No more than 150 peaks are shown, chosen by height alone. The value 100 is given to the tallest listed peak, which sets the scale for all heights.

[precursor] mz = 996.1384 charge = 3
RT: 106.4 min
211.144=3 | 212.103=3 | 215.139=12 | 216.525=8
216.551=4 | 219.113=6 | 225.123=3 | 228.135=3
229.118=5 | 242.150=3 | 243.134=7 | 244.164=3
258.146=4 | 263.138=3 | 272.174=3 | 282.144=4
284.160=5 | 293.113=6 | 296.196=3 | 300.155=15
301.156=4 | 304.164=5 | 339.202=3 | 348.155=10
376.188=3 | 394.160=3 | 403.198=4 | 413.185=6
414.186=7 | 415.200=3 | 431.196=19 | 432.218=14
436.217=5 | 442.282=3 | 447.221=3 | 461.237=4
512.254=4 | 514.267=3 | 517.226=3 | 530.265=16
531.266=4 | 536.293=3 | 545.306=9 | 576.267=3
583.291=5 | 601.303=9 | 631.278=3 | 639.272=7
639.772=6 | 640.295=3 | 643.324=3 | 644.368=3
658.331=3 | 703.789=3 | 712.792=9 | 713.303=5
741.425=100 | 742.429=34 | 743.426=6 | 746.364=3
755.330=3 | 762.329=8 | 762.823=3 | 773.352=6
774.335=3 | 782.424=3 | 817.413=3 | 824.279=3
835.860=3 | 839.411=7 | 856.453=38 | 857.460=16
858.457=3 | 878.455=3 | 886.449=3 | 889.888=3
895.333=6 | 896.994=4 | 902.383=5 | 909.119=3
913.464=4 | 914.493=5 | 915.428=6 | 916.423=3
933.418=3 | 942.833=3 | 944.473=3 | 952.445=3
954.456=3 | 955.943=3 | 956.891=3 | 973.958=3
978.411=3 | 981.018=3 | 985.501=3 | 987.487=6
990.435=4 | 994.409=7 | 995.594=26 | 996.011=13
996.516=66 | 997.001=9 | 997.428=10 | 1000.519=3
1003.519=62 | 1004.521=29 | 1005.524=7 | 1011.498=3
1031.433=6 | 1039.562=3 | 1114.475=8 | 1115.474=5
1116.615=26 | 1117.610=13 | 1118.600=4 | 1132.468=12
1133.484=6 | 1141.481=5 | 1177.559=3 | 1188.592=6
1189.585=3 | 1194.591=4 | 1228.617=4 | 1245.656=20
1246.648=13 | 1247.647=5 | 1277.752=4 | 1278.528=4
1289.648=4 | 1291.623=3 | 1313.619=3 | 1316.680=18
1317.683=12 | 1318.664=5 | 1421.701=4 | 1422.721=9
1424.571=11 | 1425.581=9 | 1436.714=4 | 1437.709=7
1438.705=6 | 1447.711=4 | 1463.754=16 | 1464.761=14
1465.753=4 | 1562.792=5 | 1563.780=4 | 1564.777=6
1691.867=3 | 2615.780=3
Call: [+42.0106]-TVGMVAGDEETYEVFAELFDPVIQER
Probability: 0.85
Modified residues: acetylation on the N-terminus
Elemental formula: C133H200N30O46S
Monoisotopic mass: 2985.3954 Da
Mass error: -0.7 ppm
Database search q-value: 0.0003
Source protein: Creatine kinase U-type, mitochondrial (Ckmt1, P30275)
Residues: 105-130
Neutral mass: 2985.393 Da
Stretches of unproven order: T1-V2, E25-R26
Matched peaks:
* 304.164 = y2 +ER
* 432.218 = y3 +Q
* 545.306 = y4 +I
* 644.368 = y5 +V
* 741.425 = y6 +P
* 856.453 = y7 +D
* 1003.519 = y8 +F
* 1116.615 = y9 +L
* 1245.656 = y10 +E
* 1316.680 = y11 +A
* 1463.754 = y12 +F
* 1691.867 = y14 +EV
* 915.428 = y24³⁺
* 243.134 = b2 +[+42.0106]-TV
* 300.155 = b3 +G
* 431.196 = b4 +M
* 530.265 = b5 +V
* 601.303 = b6 +A
* 658.331 = b7 +G
* 773.352 = b8 +D
* 902.383 = b9 +E
* 1031.433 = b10 +E
* 1132.468 = b11 +T
* 1424.571 = b13 +YE
* 415.200 = y3-NH3
* 839.411 = y7-NH3
* 985.501 = y8-H2O
* 1228.617 = y10-NH3
* 225.123 = b2-H2O
* 282.144 = b3-H2O
* 413.185 = b4-H2O
* 512.254 = b5-H2O
* 583.291 = b6-H2O
* 755.330 = b8-H2O
* 1114.475 = b11-H2O
* 215.139 = a2
* 403.198 = a4
* 219.113 = internal FA
* 228.135 = internal VAG
* 229.118 = internal EV
* 242.150 = internal IQ
* 293.113 = internal YE
* 348.155 = internal FAE
* 376.188 = internal EVF
* 394.160 = internal ETY
* 447.221 = internal EVFA
* 461.237 = internal FAEL
* 301.156 = b3 iso1
* 531.266 = b5 iso1
* 742.429 = y6 iso1
* 743.426 = y6 iso2
* 857.460 = y7 iso1
* 858.457 = y7 iso2
* 1004.521 = y8 iso1
* 1005.524 = y8 iso2
* 1115.474 = b11-H2O iso1
* 1117.610 = y9 iso1
* 1317.683 = y11 iso1
* 1425.581 = b13 iso1
* 1464.761 = y12 iso1
* 1465.753 = y12 iso2

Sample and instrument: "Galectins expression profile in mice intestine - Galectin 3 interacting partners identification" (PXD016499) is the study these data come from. The sample material stems from Mus musculus. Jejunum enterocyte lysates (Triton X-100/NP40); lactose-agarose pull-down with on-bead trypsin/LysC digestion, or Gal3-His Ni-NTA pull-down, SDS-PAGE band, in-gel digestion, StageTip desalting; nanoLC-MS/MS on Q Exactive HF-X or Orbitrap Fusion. Sample conditions: strain: C57BL/6; material: jejunum enterocytes. Digestion enzyme: trypsin. Fragmented by HCD.